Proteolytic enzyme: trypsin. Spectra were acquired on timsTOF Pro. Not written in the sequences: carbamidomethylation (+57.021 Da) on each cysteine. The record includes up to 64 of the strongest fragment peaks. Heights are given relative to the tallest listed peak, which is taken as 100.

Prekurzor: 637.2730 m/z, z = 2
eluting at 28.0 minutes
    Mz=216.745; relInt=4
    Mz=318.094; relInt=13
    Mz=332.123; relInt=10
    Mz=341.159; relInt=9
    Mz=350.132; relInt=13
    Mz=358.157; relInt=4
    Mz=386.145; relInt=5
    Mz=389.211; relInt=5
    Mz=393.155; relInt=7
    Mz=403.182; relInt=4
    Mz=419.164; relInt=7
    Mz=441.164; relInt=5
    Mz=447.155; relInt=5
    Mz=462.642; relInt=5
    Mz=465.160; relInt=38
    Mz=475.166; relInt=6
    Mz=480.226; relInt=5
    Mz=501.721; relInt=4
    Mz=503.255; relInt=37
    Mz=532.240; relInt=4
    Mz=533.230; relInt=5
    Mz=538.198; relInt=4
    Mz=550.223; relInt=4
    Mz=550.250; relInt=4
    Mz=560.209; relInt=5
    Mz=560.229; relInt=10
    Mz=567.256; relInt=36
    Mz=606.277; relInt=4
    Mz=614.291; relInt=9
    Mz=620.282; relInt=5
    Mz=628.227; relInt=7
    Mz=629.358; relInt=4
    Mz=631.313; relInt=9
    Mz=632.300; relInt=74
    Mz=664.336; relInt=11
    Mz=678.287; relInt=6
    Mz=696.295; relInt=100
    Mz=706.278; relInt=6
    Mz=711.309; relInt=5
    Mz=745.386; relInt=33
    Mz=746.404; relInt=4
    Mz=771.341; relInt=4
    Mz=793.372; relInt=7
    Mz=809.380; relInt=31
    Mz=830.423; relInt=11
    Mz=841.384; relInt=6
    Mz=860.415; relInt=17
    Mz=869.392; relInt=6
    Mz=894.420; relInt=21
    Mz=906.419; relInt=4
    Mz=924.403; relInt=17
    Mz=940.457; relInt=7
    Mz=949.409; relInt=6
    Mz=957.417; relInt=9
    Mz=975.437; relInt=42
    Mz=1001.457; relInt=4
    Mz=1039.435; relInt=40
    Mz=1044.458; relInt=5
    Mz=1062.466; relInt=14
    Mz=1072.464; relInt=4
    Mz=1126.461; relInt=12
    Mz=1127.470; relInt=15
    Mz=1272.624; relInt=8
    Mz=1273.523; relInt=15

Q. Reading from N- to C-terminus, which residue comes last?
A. Arginine (R).

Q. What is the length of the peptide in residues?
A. 11 residues long.

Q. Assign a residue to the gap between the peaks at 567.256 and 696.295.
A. Spacing 129.039 -> glutamate (E), residue mass 129.043.

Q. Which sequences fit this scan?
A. FSDDIESM[+15.9949]TGR
Estimated probability: 99%
Competing matches: n/a

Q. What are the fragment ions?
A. 696.30 is y6, 632.30 is y6-CH4SO, 975.44 is y9-CH4SO, 1039.44 is y9, 465.16 is b4, 503.26 is y5-CH4SO, 567.26 is y5, 745.39 is y7-CH4SO, 809.38 is y7, 924.40 is y8, 1273.52 is precursor, 1127.47 is y10 isotope, 1062.47 is y10-CH4SO, 318.09 is SDD internal, 350.13 is b3, 1126.46 is y10, 332.12 is b3-H2O, 560.23 is b5-H2O, 678.29 is y6-H2O, 447.16 is b4-H2O, 480.23 is y4, 358.16 is DIE internal, 550.22 is y5-NH3